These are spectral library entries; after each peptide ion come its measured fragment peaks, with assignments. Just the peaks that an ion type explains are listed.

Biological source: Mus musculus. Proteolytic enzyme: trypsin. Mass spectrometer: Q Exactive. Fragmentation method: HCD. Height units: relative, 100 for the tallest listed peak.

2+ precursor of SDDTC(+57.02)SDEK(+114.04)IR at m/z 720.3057
(133.043, 10) = immonium C(cam)
(175.071, 14) = a2+
(175.118, 29) = y1+
(203.066, 48) = b2+
(217.082, 7) = internal DT
(288.202, 25) = y2+
(318.093, 60) = b3+
(401.127, 9) = b4-H2O+
(419.139, 40) = b4+
(530.337, 27) = y3+
(610.268, 8) = y9-H2O++
(619.274, 8) = y9++
(659.379, 29) = y4+
(774.401, 38) = y5+
(861.443, 93) = y6+
(1021.468, 100) = y7+
(1122.510, 27) = y8+
Conf.: high, 99%

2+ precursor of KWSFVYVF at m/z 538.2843
(84.081, 43) = immonium K-NH3
(120.081, 100) = immonium F
(136.076, 76) = immonium Y
(159.092, 3) = immonium W
(166.086, 92) = y1+
(235.107, 3) = internal SF
(235.144, 14) = internal VY-CO
(247.144, 8) = y2-H2O+
(263.138, 10) = internal VY
(265.154, 15) = y2+
(315.180, 3) = b2+
(334.177, 11) = internal SFV
(421.189, 4) = internal WSF
(497.236, 5) = internal SFVY
(520.254, 4) = internal WSFV
(549.282, 5) = b4+
(620.357, 9) = a5+
(648.352, 39) = b5+
(783.423, 18) = a6+
(811.413, 35) = b6+
(882.485, 3) = a7+
(910.489, 9) = b7+
Conf.: high, 99%

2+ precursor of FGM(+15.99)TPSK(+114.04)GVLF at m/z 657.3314
(120.081, 100) = immonium F
(129.102, 46) = internal GV-CO
(157.097, 7) = internal GV
(166.086, 75) = y1+
(205.063, 9) = internal GM(+15.99)
(205.097, 8) = b2+
(221.095, 8) = internal M(+15.99)T-CO
(249.091, 10) = internal M(+15.99)T
(279.170, 81) = y2+
(288.132, 8) = b3-CH4SO+
(306.112, 8) = internal GM(+15.99)T
(352.132, 35) = b3+
(399.235, 9) = internal K(+114.04)GV
(435.173, 8) = b4-H2O+
(453.179, 32) = b4+
(509.247, 10) = b9-H2O++
(512.320, 9) = internal K(+114.04)GVL
(583.319, 50) = internal PSK(+114.04)GV
(696.400, 33) = internal PSK(+114.04)GVL
(936.421, 9) = b8+
(1035.486, 40) = b9+
Conf.: high, 99%

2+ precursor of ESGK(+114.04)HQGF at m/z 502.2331
(84.045, 41) = immonium E-H2O
(101.072, 21) = immonium Q
(102.055, 50) = a1+
(110.072, 43) = immonium H
(120.081, 96) = immonium F
(166.086, 100) = y1+
(189.087, 30) = a2+
(199.071, 32) = b2-H2O+
(217.081, 19) = b2+
(223.108, 71) = y2+
(333.155, 25) = y3-H2O+
(351.166, 21) = y3+
(357.172, 12) = y5-NH3++
(365.686, 27) = y5++
(382.176, 22) = b6-H2O++
(391.183, 9) = b6++
(394.197, 23) = y6++
(410.687, 26) = b7-H2O++
(437.713, 24) = y7++
(488.226, 46) = y4+
(493.226, 68) = p-H2O++
(635.289, 30) = b5-H2O+
(730.359, 10) = y5+
(763.346, 21) = b6-H2O+
(787.380, 28) = y6+
Conf.: high, 99%

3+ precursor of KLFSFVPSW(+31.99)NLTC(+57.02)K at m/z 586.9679
(129.103, 39) = y1-H2O+
(147.113, 5) = y1+
(157.097, 7) = internal PS-CO
(185.092, 6) = internal PS
(235.108, 4) = internal FS
(307.144, 25) = y2+
(389.255, 5) = b3+
(408.191, 20) = y3+
(476.287, 8) = b4+
(481.248, 5) = internal FSFV
(517.203, 9) = internal PSW(+31.99)N
(519.240, 100) = y8++
(521.272, 8) = y4+
(595.359, 16) = a5+
(605.346, 19) = b5-H2O+
(618.289, 6) = y5-NH3+
(623.357, 66) = b5+
(635.317, 8) = y5+
(704.410, 6) = b6-H2O+
(722.423, 48) = b6+
(836.357, 7) = y6-NH3+
(853.385, 8) = y6+
(940.428, 34) = y7+
(1037.473, 67) = y8+
Conf.: fairly high, 90%